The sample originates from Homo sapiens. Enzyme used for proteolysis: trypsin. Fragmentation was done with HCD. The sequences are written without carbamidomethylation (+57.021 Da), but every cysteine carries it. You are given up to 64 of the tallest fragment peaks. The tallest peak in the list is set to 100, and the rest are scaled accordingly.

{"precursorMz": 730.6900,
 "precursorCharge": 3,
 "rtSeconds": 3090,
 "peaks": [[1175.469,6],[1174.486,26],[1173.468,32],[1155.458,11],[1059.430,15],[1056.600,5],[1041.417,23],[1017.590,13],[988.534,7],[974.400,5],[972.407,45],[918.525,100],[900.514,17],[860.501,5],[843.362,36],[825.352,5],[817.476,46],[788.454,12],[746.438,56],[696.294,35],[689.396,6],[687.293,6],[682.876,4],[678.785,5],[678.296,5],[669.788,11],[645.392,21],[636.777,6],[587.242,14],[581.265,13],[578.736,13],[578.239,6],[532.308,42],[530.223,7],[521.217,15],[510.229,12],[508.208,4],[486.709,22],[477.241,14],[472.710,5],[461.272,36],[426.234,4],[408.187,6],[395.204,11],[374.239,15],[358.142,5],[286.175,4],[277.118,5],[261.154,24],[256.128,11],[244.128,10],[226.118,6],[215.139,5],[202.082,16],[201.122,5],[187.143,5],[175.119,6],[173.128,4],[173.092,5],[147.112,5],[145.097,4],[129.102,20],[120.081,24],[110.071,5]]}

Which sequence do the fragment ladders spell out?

Neutral mass 2189.048 Da (precursor m/z 730.6900, 3+).

y-ion series, C-terminus onward, starting at 19.018 (water plus a proton):
y1 147.112: +128.094 = K
y2 261.154: +114.042 = N
y3 374.239: +113.085 = L/I
y4 461.272: +87.033 = S
y5 532.308: +71.036 = A
y6 645.392: +113.084 = L/I
y7 746.438: +101.046 = T
y8 817.476: +71.038 = A
y9 918.525: +101.049 = T
y10 1017.590: +99.065 = V
What is left from the last y ion to MH+: 1172.47 = a gap, not read here

b ladder as read from the N-terminus, with a proton (1.007) as the base:
b? 395.204: +394.197 = a gap, not read here
b? 510.229: +115.025 = D
b? 581.265: +71.036 = A
b? 696.294: +115.029 = D
b? 843.362: +147.068 = F
b? 972.407: +129.045 = E
b? 1059.430: +87.023 = S
b? 1173.468: +114.038 = N

Reading, N- to C-terminus: <394.197>DADFESNVTATLASLNK (unresolved stretches are given as masses). I and L are not distinguished.

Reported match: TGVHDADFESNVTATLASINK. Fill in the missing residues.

- TGVH: calculated 394.196, observed 394.197
Total: 2189.060 Da calculated, 2189.048 Da from the precursor.

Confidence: fairly confident, 90%
Annotation: 110.07 imm(H), 120.08 imm(F), 129.10 y1-H2O, 145.10 int. TA-CO, 147.11 y1, 173.09 int. TA, 173.13 int. VT-CO, 187.14 int. TL-CO, 201.12 int. VT, 202.08 int. SN, 215.14 int. TL, 244.13 y2-NH3, 261.15 y2, 277.12 int. FE, 286.18 int. ATL, 374.24 y3, 395.20 b4, 461.27 y4, 486.71 b9²⁺, 510.23 b5, 521.22 b10-H2O²⁺, 530.22 b10²⁺, 532.31 y5, 578.24 b11-H2O²⁺, 578.74 b11-NH3²⁺, 581.27 b6, 587.24 b11²⁺, 636.78 b12²⁺, 645.39 y6, 678.79 b13-NH3²⁺, 687.29 b13²⁺, 696.29 b7, 746.44 y7, 817.48 y8, 825.35 b8-H2O, 843.36 b8, 900.51 y9-H2O, 918.53 y9, 972.41 b9, 1017.59 y10, 1041.42 b10-H2O, 1059.43 b10, 1155.46 b11-H2O, 1173.47 b11